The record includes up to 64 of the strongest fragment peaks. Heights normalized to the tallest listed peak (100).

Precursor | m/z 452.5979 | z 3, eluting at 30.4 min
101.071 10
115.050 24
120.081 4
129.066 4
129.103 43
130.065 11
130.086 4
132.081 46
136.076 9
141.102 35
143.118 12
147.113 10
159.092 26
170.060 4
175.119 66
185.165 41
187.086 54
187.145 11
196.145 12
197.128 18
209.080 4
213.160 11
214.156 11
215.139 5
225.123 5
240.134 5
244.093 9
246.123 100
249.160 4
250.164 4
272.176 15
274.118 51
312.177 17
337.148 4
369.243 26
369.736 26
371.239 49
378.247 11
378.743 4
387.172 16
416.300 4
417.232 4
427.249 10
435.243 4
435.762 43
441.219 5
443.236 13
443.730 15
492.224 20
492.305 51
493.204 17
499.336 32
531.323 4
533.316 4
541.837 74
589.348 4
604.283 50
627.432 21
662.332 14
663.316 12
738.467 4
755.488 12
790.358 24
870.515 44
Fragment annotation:
mz,ion
101.071,immonium Q
159.092,immonium W
175.119,y(1)
185.165,internal-VI-CO
197.128,internal-PV
213.160,internal-VI
244.093,internal-DQ
246.123,a(2)
274.118,b(2)
369.736,y(6)-NH3²⁺
371.239,y(3)
378.247,y(6)²⁺
427.249,y(7)-NH3²⁺
435.762,y(7)²⁺
492.305,y(8)²⁺
499.336,y(4)
541.837,y(9)²⁺
627.432,y(5)
738.467,y(6)-NH3
755.488,y(6)
870.515,y(7)
Matches:
* SWVIDQKKPVR (confident, 99%)
Molecular formula: C62H102N18O16 | Mass error: -0.2 ppm | Share of listed intensity explained: 54% | Neutral mass: 1354.772 Da

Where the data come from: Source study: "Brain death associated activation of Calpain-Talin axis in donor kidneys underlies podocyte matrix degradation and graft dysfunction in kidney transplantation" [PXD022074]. Biological source: Homo sapiens. Experimental condition: run type: fraction series; material: kidney cortex biopsy, pooled; fraction: gel slice 15. The peptides come from proteins digested with trypsin. Mass spectrometer: Q Exactive HF.